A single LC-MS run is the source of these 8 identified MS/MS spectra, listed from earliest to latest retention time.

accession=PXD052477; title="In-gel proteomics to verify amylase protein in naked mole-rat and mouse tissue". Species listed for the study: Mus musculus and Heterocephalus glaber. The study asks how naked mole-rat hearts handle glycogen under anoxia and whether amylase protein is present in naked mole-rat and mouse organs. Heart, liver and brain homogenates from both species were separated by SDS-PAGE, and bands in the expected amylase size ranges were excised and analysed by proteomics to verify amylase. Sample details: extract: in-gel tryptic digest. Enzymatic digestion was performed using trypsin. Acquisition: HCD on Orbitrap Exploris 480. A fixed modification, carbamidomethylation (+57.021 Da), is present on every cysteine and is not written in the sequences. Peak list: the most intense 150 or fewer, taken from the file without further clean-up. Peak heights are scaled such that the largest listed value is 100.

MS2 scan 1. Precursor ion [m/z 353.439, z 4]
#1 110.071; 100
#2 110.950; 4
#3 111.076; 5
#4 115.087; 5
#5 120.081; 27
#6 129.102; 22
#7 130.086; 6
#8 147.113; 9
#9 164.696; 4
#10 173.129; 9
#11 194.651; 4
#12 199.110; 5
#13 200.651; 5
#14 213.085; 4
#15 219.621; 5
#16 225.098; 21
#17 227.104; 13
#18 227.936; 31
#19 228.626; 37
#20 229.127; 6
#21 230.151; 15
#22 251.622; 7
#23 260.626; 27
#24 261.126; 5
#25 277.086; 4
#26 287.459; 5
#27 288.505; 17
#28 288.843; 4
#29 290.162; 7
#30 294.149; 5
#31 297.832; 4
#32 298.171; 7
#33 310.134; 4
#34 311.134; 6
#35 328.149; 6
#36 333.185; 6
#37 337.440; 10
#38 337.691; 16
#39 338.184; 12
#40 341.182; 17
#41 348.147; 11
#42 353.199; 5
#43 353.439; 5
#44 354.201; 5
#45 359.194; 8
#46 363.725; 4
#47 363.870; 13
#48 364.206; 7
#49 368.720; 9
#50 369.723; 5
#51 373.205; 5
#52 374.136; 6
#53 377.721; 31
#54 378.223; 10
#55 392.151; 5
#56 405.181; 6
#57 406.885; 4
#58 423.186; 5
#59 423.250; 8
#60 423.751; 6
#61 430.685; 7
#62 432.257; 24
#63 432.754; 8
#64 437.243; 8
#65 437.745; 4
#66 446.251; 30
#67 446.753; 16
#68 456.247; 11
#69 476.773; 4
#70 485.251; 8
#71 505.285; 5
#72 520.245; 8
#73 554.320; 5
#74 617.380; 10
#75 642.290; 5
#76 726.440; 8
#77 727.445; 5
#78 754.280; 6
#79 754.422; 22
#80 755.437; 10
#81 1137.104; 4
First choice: HSLFIRHPEM[Oxidation]K (prob. 0.99)
Fragment matches:
immonium H 110.071
immonium H isotope 111.076
immonium F 120.081
y1-H2O 129.102
y1-NH3 130.086
y1 147.113
int(PE-CO) 199.110
b2 225.098
int(PE) 227.104
y4-CH4SO++ 228.626
y4-CH4SO++ isotope 229.127
y2-CH4SO 230.151
y4-H2O++ 251.622
y4++ 260.626
y4++ isotope 261.126
int(EM[Oxidation]) 277.086
y2 294.149
b7+++ 297.832
precursor-CH4SO++++ 337.440
precursor-CH4SO++++ isotope 337.691
b3 338.184
precursor++++ 353.439
y3-CH4SO 359.194
b6-H2O++ 368.720
b9+++ 373.205
int(PEM[Oxidation]) 374.136
b6++ 377.721
b6++ isotope 378.223
y3-H2O 405.181
y3 423.186
b7-H2O++ 437.243
b7-H2O++ isotope 437.745
b7++ 446.251
b7++ isotope 446.753
y4-CH4SO 456.247
b4 485.251
y4 520.245
int(FIRH) 554.320

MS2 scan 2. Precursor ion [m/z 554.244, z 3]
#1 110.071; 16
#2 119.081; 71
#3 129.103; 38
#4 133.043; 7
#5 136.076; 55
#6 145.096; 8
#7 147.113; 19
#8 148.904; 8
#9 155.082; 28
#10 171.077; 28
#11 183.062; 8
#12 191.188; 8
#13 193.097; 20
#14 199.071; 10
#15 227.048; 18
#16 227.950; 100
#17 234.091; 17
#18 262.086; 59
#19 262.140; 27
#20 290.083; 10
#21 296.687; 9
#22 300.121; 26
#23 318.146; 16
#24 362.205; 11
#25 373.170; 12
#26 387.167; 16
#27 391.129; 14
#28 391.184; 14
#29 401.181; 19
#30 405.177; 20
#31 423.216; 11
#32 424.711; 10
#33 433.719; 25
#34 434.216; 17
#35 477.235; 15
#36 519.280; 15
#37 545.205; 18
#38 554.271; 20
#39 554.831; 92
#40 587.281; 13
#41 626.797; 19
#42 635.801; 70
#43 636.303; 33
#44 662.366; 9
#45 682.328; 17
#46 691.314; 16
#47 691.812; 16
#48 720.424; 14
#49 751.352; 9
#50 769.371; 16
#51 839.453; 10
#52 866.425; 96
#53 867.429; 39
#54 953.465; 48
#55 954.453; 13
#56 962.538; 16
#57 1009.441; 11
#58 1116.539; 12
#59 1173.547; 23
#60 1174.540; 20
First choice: TCEPGYSPSYKEDK (prob. 0.99)
Fragment matches:
y1-H2O 129.103
immonium C(cam) 133.043
immonium Y 136.076
y1 147.113
int(PG) 155.082
a2 234.091
b2 262.086
y2 262.140
int(CE) 290.083
int(PGY) 318.146
y3-H2O 373.170
b3 391.129
y3 391.184
int(PGYS) 405.177
y7-H2O++ 424.711
y7++ 433.719
y8++ 477.235
y4 519.280
b5 545.205
y10++ 587.281
y11-H2O++ 626.797
y11++ 635.801
y11++ isotope 636.303
y12-H2O++ 691.314
y12-NH3++ 691.812
y6 769.371
y7 866.425
y7 isotope 867.429
y8 953.465
y10 1173.547

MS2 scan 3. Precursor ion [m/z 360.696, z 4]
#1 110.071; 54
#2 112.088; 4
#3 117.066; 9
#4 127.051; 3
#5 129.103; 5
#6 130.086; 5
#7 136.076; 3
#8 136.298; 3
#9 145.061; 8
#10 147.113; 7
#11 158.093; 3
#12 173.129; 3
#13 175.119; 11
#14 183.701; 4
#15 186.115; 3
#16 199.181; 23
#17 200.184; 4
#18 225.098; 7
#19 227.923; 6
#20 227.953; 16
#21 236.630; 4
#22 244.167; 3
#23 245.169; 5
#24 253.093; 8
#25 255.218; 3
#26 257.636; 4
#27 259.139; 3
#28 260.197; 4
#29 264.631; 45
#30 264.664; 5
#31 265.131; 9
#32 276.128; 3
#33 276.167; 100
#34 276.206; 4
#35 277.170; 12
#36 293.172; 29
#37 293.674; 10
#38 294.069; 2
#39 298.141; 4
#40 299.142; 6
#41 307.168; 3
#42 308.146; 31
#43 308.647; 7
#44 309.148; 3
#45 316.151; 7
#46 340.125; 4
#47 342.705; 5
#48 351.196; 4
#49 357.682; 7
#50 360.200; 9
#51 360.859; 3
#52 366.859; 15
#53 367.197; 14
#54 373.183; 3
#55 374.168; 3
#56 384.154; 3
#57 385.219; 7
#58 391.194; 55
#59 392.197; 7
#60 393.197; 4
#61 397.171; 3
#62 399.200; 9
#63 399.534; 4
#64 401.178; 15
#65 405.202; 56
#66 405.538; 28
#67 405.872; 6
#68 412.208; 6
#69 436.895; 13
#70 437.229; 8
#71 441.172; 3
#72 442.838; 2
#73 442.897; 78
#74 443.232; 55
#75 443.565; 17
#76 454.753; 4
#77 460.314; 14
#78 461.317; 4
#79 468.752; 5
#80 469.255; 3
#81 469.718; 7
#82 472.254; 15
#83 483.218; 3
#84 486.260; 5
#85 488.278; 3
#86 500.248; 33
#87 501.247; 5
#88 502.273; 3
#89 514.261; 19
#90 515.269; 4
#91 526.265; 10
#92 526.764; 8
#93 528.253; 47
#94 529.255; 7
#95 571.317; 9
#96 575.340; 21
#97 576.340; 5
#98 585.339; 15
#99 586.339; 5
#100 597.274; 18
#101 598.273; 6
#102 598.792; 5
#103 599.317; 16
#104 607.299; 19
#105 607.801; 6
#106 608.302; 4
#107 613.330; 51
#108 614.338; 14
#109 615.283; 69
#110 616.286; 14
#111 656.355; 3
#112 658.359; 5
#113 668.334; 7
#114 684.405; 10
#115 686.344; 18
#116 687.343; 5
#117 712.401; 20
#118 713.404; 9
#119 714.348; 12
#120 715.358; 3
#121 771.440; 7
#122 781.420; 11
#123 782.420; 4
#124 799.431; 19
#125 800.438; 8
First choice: LIDREVVSHDTR (prob. 0.99)
Fragment matches:
immonium H 110.071
immonium R-NH3 112.088
y1-NH3 158.093
y1 175.119
a2 199.181
a2 isotope 200.184
int(SH) 225.098
int(HD) 253.093
y2-NH3 259.139
y4++ 264.631
y4++ isotope 265.131
y2 276.167
y2 isotope 277.170
y5-H2O++ 299.142
y5++ 308.146
y5++ isotope 308.647
y5++ 2nd isotope 309.148
int(SHD) 340.125
y6++ 357.682
y9+++ 366.859
y9+++ isotope 367.197
y3-H2O 373.183
y3-NH3 374.168
int(IDR) 385.219
y3 391.194
y3 isotope 392.197
y3 2nd isotope 393.197
int(DRE) 401.178
y10+++ 405.202
y10+++ isotope 405.538
y10+++ 2nd isotope 405.872
int(SHDT) 441.172
y11+++ 442.897
y11+++ isotope 443.232
y11+++ 2nd isotope 443.565
int(DREV) 500.248
int(DREV) isotope 501.247
int(IDRE) 514.261
int(IDRE) isotope 515.269
y4 528.253
y4 isotope 529.255
y5-H2O 597.274
y5-H2O isotope 598.273
y10-NH3++ 598.792
y10++ 607.299
y10++ isotope 607.801
y10++ 2nd isotope 608.302
y5 615.283
y5 isotope 616.286
y6 714.348

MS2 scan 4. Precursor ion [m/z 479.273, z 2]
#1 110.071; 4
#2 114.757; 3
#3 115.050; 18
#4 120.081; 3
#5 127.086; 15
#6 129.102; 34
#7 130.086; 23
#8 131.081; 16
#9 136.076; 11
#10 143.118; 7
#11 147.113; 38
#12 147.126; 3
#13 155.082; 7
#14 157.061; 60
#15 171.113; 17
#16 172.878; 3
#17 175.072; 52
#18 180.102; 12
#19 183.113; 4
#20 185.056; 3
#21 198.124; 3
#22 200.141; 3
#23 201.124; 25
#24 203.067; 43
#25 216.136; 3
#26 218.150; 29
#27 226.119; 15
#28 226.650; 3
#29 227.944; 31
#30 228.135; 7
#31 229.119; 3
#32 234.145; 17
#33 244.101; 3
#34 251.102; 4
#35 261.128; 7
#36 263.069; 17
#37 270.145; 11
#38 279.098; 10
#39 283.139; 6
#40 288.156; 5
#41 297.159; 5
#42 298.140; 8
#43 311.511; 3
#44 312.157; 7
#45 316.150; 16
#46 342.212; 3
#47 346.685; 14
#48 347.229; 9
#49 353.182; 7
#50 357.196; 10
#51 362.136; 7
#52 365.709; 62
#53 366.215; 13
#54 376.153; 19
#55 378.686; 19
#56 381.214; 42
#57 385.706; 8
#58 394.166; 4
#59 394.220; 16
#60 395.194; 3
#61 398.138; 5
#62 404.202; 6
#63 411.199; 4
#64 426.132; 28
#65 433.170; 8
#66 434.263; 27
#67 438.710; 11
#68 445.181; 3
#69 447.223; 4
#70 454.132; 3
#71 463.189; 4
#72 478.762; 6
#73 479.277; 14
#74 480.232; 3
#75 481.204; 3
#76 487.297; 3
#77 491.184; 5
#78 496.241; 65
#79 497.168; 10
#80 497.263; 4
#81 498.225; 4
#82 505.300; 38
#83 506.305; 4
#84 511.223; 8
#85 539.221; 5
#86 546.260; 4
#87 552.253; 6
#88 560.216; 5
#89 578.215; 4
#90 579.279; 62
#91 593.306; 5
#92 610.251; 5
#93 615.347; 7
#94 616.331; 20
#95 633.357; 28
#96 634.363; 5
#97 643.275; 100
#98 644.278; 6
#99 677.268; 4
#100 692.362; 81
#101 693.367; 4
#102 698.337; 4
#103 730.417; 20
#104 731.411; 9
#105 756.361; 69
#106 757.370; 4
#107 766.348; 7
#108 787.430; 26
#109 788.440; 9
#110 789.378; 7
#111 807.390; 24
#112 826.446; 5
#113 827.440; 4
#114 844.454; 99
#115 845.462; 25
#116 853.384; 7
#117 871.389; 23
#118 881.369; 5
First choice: LGGPQASLSK (prob. 0.99)
Fragment matches:
y1-H2O 129.102
y1-NH3 130.086
a2 143.118
y1 147.113
b2 171.113
a3 200.141
y2-H2O 216.136
b3 228.135
y2 234.145
int(SLS-H2O) 270.145
int(GPQ) 283.139
int(SLS) 288.156
int(PQA) 297.159
y3 347.229
y7-NH3++ 357.196
y7++ 365.709
y8-NH3++ 385.706
y8++ 394.220
y4 434.263
y5 505.300
y5 isotope 506.305
b7-H2O 593.306
y6-H2O 615.347
y6-NH3 616.331
y6 633.357
y6 isotope 634.363
y7 730.417
y8 787.430
y8 isotope 788.440
y9-H2O 826.446
y9 844.454
y9 isotope 845.462
Likely co-fragmented peptide: SDLM[Oxidation]DYAK (2+), giving b2 203.067, y2 218.150, b3 316.150, y3 381.214, b4 463.189, y4 496.241, b5 578.215, y5 643.275, y6 756.361, y7 871.389

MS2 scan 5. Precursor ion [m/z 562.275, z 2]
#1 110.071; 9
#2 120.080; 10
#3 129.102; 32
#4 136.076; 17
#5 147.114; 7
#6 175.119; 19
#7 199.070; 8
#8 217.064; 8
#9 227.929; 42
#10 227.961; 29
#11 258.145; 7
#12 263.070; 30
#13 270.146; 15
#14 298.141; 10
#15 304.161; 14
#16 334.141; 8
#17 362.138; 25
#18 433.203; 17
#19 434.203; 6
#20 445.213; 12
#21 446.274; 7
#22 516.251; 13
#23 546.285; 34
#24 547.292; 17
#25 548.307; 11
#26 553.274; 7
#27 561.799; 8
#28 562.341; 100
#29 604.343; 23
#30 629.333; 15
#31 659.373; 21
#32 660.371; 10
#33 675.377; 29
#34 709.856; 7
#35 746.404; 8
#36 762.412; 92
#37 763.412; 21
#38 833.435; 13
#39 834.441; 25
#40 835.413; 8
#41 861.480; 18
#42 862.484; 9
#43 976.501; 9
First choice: M[Oxidation]DVSASAASLR (prob. 0.99)
Fragment matches:
y1 175.119
b2-CH4SO 199.070
int(VSA) 258.145
b2 263.070
b3-CH4SO 298.141
a3 334.141
b3 362.138
y4 446.274
precursor-H2O++ 553.274
y6 604.343
y7 675.377
y8 762.412
y8 isotope 763.412
y9 861.480
y9 isotope 862.484
y10 976.501

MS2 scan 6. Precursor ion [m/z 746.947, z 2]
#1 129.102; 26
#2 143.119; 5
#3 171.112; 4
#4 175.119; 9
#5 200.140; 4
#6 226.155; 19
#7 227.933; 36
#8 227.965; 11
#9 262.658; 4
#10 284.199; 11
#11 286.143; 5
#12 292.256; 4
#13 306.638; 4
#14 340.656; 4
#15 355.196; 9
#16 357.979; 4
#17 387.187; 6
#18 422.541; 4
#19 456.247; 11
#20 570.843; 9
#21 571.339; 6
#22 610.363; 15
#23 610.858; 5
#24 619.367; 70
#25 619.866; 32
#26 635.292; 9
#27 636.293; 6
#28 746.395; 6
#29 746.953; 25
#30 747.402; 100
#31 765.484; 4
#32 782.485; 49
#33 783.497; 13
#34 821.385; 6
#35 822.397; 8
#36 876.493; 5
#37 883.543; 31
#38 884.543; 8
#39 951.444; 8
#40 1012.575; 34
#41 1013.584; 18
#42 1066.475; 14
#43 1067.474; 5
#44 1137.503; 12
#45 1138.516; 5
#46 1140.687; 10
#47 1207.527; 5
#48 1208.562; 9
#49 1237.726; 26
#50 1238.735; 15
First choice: VGVPKETPALIVNR (prob. 0.90)
Fragment matches:
a2 129.102
y1 175.119
int(PK) 226.155
int(PKE) 355.196
int(PKET) 456.247
y10++ 570.843
y10++ isotope 571.339
b6 610.363
y11++ 619.367
y11++ isotope 619.866
precursor++ 746.953
y7 782.485
y8 883.543
y8 isotope 884.543
y9 1012.575
y9 isotope 1013.584
y10 1140.687
y11 1237.726
y11 isotope 1238.735

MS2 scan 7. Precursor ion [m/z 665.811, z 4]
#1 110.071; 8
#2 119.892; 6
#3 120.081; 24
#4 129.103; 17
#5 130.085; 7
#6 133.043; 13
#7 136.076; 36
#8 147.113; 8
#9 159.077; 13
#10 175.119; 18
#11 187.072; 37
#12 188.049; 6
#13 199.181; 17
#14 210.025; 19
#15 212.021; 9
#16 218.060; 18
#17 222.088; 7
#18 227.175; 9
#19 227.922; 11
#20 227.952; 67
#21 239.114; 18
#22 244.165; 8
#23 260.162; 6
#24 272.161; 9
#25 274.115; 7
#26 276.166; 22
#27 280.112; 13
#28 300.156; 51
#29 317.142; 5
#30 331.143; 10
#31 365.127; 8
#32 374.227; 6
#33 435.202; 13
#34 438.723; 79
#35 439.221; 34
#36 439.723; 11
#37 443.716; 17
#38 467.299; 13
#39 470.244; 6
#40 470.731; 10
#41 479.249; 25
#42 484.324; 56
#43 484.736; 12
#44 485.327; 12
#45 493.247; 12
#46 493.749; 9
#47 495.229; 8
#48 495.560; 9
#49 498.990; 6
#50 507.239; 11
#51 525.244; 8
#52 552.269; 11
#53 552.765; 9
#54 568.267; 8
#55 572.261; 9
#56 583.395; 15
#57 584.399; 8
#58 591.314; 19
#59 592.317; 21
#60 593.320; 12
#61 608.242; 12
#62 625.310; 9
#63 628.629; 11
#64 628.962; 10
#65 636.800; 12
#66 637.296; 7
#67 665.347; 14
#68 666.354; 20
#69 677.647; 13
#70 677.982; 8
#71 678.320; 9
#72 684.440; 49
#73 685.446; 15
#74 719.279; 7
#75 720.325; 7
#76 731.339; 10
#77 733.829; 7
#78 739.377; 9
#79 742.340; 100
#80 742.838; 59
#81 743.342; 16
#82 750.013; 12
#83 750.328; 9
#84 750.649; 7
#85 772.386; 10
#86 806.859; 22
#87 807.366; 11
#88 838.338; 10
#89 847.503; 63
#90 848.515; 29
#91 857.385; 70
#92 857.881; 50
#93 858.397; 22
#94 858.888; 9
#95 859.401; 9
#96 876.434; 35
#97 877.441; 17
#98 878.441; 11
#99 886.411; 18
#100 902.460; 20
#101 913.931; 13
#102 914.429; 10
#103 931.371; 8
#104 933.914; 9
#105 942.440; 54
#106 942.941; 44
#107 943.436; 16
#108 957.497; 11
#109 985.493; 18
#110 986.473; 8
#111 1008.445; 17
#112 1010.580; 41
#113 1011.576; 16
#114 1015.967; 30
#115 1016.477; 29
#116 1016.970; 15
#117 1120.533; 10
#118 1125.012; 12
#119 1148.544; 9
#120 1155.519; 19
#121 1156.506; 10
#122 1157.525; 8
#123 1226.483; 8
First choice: GELLGCFGLTEPNHGSDPSRMETR (prob. 0.99)
Fragment matches:
immonium H 110.071
immonium F 120.081
immonium C(cam) 133.043
a2 159.077
y1 175.119
b2 187.072
a3 272.161
y2 276.166
b3 300.156
int(LGC) 331.143
int(GCF) 365.127
y7++ 438.723
y7++ isotope 439.221
y7++ 2nd isotope 439.723
y13+++ 495.229
y13+++ isotope 495.560
y10++ 568.267
int(PNHGSD) 608.242
y17+++ 628.629
y17+++ isotope 628.962
y11++ 636.800
y11++ isotope 637.296
y18+++ 677.647
y18+++ isotope 677.982
y18+++ 2nd isotope 678.320
y13-NH3++ 733.829
y13++ 742.340
y13++ isotope 742.838
y13++ 2nd isotope 743.342
y20+++ 750.013
y14++ 806.859
y14++ isotope 807.366
y15++ 857.385
y15++ isotope 857.881
y7 876.434
y7 isotope 877.441
y7 2nd isotope 878.441
y16++ 913.931
y16++ isotope 914.429
y17-NH3++ 933.914
y17++ 942.440
y17++ isotope 942.941
y17++ 2nd isotope 943.436
y18++ 1015.967
y18++ isotope 1016.477
Likely co-fragmented peptide: KRGWDENVYYTVPLVR (3+), giving y4 484.324, y5 583.395, y6 684.440, y7 847.503, b8 985.493, b9 1148.544

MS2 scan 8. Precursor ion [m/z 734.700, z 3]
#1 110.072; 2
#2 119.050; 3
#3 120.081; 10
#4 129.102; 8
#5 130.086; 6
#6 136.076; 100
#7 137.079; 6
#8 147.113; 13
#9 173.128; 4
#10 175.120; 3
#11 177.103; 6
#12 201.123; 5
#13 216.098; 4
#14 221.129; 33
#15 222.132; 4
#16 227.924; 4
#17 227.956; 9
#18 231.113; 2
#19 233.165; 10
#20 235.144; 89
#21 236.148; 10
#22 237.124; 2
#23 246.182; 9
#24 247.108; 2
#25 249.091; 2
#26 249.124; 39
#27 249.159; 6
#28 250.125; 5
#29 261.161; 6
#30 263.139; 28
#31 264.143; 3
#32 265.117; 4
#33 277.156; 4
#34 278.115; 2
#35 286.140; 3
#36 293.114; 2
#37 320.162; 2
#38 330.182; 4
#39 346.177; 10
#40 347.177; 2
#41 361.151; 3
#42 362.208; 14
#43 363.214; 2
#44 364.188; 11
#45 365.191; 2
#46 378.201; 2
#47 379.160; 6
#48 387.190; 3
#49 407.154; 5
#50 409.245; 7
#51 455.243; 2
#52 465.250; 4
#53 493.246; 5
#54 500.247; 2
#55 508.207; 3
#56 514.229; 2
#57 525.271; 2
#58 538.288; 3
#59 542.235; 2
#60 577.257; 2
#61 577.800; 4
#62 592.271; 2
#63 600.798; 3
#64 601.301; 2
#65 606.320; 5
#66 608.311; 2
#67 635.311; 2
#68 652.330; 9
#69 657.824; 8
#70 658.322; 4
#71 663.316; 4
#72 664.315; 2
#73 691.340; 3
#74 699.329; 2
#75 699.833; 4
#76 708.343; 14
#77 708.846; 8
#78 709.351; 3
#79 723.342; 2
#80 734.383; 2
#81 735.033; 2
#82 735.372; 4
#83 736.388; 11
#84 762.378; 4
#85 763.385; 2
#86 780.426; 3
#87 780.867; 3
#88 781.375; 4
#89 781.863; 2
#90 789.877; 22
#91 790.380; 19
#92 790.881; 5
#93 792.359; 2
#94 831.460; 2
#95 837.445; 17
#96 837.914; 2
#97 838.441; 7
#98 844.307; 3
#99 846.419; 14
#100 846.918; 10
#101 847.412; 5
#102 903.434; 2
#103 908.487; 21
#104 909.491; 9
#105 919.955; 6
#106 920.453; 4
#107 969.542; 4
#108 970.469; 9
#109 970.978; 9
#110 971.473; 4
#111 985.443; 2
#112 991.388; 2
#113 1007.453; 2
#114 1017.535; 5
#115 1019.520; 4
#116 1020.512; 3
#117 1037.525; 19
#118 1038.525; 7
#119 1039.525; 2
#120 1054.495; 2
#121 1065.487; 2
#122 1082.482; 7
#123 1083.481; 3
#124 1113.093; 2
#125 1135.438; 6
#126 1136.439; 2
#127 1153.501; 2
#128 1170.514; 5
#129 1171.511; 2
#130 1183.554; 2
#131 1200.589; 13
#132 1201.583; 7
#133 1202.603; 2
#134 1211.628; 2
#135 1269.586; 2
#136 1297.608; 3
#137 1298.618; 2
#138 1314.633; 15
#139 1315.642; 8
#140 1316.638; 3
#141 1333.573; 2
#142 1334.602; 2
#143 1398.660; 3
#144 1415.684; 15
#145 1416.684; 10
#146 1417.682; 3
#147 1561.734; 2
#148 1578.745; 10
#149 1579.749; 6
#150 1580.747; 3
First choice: YVTFIYTNYEAGKNEYVK (prob. 0.99)
Fragment matches:
immonium F 120.081
y1-H2O 129.102
y1-NH3 130.086
immonium Y 136.076
immonium Y isotope 137.079
y1 147.113
int(VT-CO) 173.128
int(VT) 201.123
int(TN) 216.098
int(TF-CO) 221.129
int(TF-CO) isotope 222.132
int(TF-H2O) 231.113
int(FI-CO) 233.165
a2 235.144
a2 isotope 236.148
int(YT-CO) 237.124
y2 246.182
int(YT-H2O) 247.108
int(TF) 249.124
int(IY-CO) 249.159
int(TF) isotope 250.125
int(FI) 261.161
b2 263.139
b2 isotope 264.143
int(YT) 265.117
int(IY) 277.156
int(NY) 278.115
int(YE) 293.114
b3-H2O 346.177
b3-H2O isotope 347.177
int(YTN-H2O) 361.151
int(TFI) 362.208
int(TFI) isotope 363.214
b3 364.188
b3 isotope 365.191
int(IYT) 378.201
int(YTN) 379.160
int(NYE) 407.154
y3 409.245
b4-H2O 493.246
int(TNYE) 508.207
int(TFIY) 525.271
y4 538.288
y10++ 600.798
y10++ isotope 601.301
y5-NH3 635.311
y5 652.330
y11++ 657.824
y11++ isotope 658.322
y12-NH3++ 699.833
y12++ 708.343
y12++ isotope 708.846
y12++ 2nd isotope 709.351
y6 780.426
y13-H2O++ 780.867
y13-H2O++ isotope 781.375
y13++ 789.877
y13++ isotope 790.380
y13++ 2nd isotope 790.881
y7 837.445
y14-NH3++ 837.914
y7 isotope 838.441
y14++ 846.419
y14++ isotope 846.918
y8 908.487
y8 isotope 909.491
y15++ 919.955
y15++ isotope 920.453
y16++ 970.469
y16++ isotope 970.978
y16++ 2nd isotope 971.473
y9-H2O 1019.520
y9 1037.525
y9 isotope 1038.525
y9 2nd isotope 1039.525
y10-NH3 1183.554
y10 1200.589
y10 isotope 1201.583
y11-NH3 1297.608
y11-NH3 isotope 1298.618
y11 1314.633
y11 isotope 1315.642
y11 2nd isotope 1316.638
y12-NH3 1398.660
y12 1415.684
y12 isotope 1416.684
y12 2nd isotope 1417.682
y13-NH3 1561.734
y13 1578.745
y13 isotope 1579.749
y13 2nd isotope 1580.747